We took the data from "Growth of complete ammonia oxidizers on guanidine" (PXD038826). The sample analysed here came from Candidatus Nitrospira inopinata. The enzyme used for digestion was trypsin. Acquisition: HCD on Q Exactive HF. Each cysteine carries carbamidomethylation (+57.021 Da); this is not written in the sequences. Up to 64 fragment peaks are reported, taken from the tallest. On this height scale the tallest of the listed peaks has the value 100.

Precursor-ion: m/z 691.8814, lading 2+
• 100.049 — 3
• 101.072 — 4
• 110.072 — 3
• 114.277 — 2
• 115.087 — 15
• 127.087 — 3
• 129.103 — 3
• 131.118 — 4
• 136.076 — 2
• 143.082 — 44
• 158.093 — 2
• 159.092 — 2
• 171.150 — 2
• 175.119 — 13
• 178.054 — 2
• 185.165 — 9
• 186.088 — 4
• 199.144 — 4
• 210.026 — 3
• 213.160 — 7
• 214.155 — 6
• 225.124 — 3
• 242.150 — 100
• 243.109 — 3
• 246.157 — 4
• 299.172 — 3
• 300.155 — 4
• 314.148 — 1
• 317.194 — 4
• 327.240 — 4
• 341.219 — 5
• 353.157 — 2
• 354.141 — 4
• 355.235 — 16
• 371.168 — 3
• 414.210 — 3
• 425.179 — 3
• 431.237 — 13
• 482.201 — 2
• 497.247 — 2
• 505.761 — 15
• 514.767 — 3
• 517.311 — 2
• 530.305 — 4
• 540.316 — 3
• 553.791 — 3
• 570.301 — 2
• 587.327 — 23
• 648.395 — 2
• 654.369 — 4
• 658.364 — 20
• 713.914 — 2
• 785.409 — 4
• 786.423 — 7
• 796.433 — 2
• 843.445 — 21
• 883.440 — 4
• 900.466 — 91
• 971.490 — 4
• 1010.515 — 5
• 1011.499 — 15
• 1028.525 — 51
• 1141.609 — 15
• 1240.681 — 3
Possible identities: {"[Carbamyl]-VVIQGGQAGVNAAR": 0.85}
Modifications: carbamylation on the N-terminus
Elemental formula: C57H99N21O19
Calculated monoisotopic mass: 1381.7426 Da
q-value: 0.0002
Protein match: ATP citrate lyase, alpha subunit (aclA, A0A0S4KLD0)
Measured neutral mass: 1381.748 Da
Interpreted peaks:
m/z 242.150: b2
m/z 900.466: y10
m/z 1028.525: y11
m/z 143.082: b1
m/z 587.327: y6
m/z 843.445: y9
m/z 658.364: y7
m/z 355.235: b3
m/z 1011.499: y11-17
m/z 1141.609: y12
m/z 115.087: a1
m/z 431.237: y4
m/z 175.119: y1
m/z 185.165: int(VI-28)
m/z 786.423: y8
m/z 213.160: int(VI)
m/z 214.155: a2
m/z 341.219: int(VIQ)
m/z 883.440: y10-17
m/z 186.088: int(QG)
m/z 246.157: y2
m/z 101.072: imm Q
m/z 530.305: y5
m/z 317.194: y3
m/z 327.240: a3
m/z 299.172: int(IQG)
m/z 1240.681: y13
m/z 371.168: int(QGGQ)
m/z 540.316: b5
m/z 243.109: int(QGG)
m/z 514.767: y11^2+
m/z 414.210: y4-17
m/z 158.093: y1-17
m/z 796.433: b8
m/z 570.301: y6-17
m/z 314.148: int(GGQA)